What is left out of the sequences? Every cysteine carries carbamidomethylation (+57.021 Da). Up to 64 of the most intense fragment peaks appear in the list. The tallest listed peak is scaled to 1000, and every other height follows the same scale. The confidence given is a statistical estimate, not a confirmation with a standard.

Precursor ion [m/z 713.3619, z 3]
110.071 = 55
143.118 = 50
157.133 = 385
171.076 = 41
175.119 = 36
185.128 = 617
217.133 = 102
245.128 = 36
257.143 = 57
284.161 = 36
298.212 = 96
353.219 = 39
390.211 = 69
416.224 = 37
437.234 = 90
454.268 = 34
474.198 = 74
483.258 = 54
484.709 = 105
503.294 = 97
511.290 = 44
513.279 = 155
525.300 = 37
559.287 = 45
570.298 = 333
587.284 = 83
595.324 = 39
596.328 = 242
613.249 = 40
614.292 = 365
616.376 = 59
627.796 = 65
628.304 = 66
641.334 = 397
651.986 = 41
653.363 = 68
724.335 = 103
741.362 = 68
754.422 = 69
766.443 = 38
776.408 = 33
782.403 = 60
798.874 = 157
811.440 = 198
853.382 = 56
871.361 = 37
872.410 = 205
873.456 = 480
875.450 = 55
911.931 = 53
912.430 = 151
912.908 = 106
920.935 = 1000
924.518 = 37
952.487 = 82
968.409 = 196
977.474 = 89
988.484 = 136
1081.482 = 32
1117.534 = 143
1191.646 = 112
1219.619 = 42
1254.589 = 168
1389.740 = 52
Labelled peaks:
175.119 → y1
390.211 → y3
503.294 → y4
616.376 → y5
776.408 → y6
873.456 → y7
437.234 → y7++
988.484 → y8
1117.534 → y9
1254.589 → y10
627.796 → y10++
741.362 → y12++
798.874 → y13++
872.410 → y14++
920.935 → y15++
614.292 → y15+++
977.474 → y16++
651.986 → y16+++
185.128 → b2
298.212 → b3
911.931 → y15-H2O++
912.430 → y15-NH3++
157.133 → a2
217.133 → internal PF-CO
245.128 → internal PF
474.198 → internal PFDN
587.284 → internal PFDNL
724.335 → internal PFDNLH
110.071 → imm. H
628.304 → y10++ isotope
Candidates, best first:
1. ALLPFDNLHEDPCLLTNR [firm, 99%]
Mods: only the fixed ones | Mass error: +0.6 ppm | Backbone bonds with an ion: 14 of 17 | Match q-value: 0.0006 | Protein match: Eosinophil peroxidase (Epx, D3ZSY4) | Protein's organism: Rattus norvegicus | Stretches of unproven order: A1-L2, N7-L8, T16-N17

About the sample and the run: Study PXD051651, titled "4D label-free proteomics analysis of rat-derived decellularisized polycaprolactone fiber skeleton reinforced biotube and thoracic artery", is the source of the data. Origin (species): Rattus norvegicus. Proteins were proteolysed with trypsin. Fragmentation was carried out by HCD, with Orbitrap Fusion as the instrument.